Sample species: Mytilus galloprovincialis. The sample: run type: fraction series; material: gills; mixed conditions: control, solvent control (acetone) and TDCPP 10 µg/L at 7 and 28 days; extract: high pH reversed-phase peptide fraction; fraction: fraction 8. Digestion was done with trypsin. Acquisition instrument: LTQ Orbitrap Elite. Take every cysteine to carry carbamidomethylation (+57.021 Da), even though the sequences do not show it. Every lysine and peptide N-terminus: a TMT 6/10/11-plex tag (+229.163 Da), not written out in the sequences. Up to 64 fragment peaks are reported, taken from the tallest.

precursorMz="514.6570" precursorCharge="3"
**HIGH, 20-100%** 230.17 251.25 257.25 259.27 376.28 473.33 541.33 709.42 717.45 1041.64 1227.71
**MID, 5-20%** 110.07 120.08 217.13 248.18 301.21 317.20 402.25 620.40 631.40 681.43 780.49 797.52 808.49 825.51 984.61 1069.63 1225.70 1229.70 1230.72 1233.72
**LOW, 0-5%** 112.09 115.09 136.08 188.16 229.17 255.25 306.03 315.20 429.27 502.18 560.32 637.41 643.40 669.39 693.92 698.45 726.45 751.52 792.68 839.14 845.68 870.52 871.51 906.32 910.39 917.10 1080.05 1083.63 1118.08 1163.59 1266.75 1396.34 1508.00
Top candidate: ATRPAVPFPK
Match probability: 99%
Close rivals: none close
Monoisotopic mass: 1540.9495 Da
Share of listed intensity explained: 44%
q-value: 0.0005
Protein match: Transglutaminase-like domain-containing protein (MGAL_10B086807, A0A8B6H439)
Residues: 1203-1212
Order not shown by the fragments: P4-A5
Fragment annotation: imm R-NH3 112.09; imm F 120.08; intact tag 230.17; b1 301.21; y1 376.28; b2 402.25; y2 473.33; b3-NH3 541.33; y3 620.40; a5 698.45; b5-NH3 709.42; y4 717.45; b5 726.45; a6 797.52; b6-NH3 808.49; b6 825.51; y7 984.61; a8 1041.64; b8 1069.63